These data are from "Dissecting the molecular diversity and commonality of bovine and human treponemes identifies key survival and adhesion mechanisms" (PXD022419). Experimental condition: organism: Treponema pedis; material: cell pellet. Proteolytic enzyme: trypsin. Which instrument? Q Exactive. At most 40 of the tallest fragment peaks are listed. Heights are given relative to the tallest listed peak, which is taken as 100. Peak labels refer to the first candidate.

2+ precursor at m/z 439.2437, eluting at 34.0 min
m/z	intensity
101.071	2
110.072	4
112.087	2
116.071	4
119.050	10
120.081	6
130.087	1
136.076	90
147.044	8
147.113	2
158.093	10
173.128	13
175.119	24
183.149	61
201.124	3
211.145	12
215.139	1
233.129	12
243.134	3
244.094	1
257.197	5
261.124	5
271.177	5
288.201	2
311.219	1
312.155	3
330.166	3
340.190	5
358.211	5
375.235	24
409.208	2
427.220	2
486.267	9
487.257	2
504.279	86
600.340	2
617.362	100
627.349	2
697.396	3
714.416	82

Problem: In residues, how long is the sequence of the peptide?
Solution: The peptide has 7 residues.

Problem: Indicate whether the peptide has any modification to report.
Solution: Negative.

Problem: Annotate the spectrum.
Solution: 175.119 is y1 +R; 288.201 is y2 +L; 375.235 is y3 +S; 504.279 is y4 +E; 617.362 is y5 +I; 714.416 is y6 +P; 261.124 is b2 +YP; 158.093 is y1-NH3; 271.177 is y2-NH3; 358.211 is y3-NH3; 486.267 is y4-H2O; 487.257 is y4-NH3; 600.340 is y5-NH3; 233.129 is a2; 173.128 is int SL-CO; 183.149 is int PI-CO; 201.124 is int SL; 211.145 is int PI; 215.139 is int IE-CO; 243.134 is int IE; 312.155 is int IES-H2O; 330.166 is int IES; 340.190 is int PIE; 427.220 is int PIES; 112.087 is imm. R-NH3; 136.076 is imm. Y

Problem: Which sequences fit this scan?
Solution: YPIESLR
Assignment confidence: firm

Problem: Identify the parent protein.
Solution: Oligopeptidase F (HMPREF9195_00828, A0AA87NN43, Treponema medium), residues 571 to 577; number of other genes with the same peptide: 1.